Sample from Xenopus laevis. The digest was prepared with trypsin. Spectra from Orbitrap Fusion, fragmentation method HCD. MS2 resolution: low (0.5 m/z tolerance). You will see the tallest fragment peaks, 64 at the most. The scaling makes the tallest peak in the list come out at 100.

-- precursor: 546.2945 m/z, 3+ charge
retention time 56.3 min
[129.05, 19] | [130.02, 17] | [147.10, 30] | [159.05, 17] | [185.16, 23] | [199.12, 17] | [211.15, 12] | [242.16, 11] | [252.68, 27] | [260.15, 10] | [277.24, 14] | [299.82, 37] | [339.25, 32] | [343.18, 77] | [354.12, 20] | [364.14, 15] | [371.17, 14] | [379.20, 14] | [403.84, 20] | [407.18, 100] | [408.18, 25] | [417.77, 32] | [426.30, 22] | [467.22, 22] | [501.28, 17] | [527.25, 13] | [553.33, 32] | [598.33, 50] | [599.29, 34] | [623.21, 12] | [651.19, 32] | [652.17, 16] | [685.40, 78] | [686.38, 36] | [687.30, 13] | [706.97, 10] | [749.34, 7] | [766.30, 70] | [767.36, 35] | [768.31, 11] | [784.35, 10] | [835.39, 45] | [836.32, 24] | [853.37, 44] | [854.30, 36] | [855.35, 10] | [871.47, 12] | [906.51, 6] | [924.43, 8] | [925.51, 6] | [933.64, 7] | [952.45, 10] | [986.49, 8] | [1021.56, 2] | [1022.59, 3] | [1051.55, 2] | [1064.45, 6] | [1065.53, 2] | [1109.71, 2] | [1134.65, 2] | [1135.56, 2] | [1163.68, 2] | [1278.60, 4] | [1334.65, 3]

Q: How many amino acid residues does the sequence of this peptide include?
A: Its length is 14 residues.

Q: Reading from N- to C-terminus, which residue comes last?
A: K, lysine.

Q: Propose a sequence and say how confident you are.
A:
  RSYPFDSVSPLQLK (confident)

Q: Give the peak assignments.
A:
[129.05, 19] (a1 or y1-H2O) | [130.02, 17] (?) | [147.10, 30] (y1) | [159.05, 17] (?) | [185.16, 23] (?) | [199.12, 17] (?) | [211.15, 12] (?) | [242.16, 11] (y2-H2O) | [252.68, 27] (b4++) | [260.15, 10] (y2) | [277.24, 14] (?) | [299.82, 37] (y5++) | [339.25, 32] (?) | [343.18, 77] (y6++) | [354.12, 20] (?) | [364.14, 15] (?) | [371.17, 14] (y3-NH3) | [379.20, 14] (a3) | [403.84, 20] (?) | [407.18, 100] (b3) | [408.18, 25] (b3 iso1) | [417.77, 32] (?) | [426.30, 22] (?) | [467.22, 22] (?) | [501.28, 17] (y4) | [527.25, 13] (?) | [553.33, 32] (?) | [598.33, 50] (y5) | [599.29, 34] (?) | [623.21, 12] (?) | [651.19, 32] (b5) | [652.17, 16] (b5 iso1) | [685.40, 78] (y6) | [686.38, 36] (y6 iso1) | [687.30, 13] (?) | [706.97, 10] (?) | [749.34, 7] (b6-NH3) | [766.30, 70] (b6) | [767.36, 35] (b6 iso1) | [768.31, 11] (?) | [784.35, 10] (y7) | [835.39, 45] (b7-H2O) | [836.32, 24] (b7-H2O iso1) | [853.37, 44] (b7) | [854.30, 36] (?) | [855.35, 10] (?) | [871.47, 12] (y8) | [906.51, 6] (?) | [924.43, 8] (a8) | [925.51, 6] (?) | [933.64, 7] (?) | [952.45, 10] (b8) | [986.49, 8] (y9) | [1021.56, 2] (b9-H2O) | [1022.59, 3] (?) | [1051.55, 2] (?) | [1064.45, 6] (?) | [1065.53, 2] (?) | [1109.71, 2] (?) | [1134.65, 2] (?) | [1135.56, 2] (?) | [1163.68, 2] (?) | [1278.60, 4] (?) | [1334.65, 3] (?)

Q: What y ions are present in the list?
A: y1, y2, y4, y5, y6, y7, y8 and y9.

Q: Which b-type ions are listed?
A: b3, b4, b5, b6, b7 and b8.

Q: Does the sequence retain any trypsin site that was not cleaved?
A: It contains 1, located after R1.